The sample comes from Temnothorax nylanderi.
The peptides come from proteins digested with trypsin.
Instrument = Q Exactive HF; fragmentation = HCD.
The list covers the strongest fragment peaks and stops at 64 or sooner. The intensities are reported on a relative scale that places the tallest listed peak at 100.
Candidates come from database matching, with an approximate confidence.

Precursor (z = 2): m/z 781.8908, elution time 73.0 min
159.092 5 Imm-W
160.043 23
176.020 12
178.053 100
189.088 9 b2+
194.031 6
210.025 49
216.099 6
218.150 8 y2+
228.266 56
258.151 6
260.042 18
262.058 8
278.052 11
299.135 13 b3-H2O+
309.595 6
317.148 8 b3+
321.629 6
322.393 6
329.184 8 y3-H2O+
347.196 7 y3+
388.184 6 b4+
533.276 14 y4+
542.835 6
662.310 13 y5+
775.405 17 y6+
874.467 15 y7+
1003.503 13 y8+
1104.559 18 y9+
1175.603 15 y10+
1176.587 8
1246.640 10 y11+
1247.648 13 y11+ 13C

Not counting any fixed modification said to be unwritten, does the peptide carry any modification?
No, none to report.

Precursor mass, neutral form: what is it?
1561.767 Da, where the mass equals 2 times (m/z − 1.00728).

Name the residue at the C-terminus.
K (lysine).

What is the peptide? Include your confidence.
TSQAATEVIEWEAK
Reliability: confident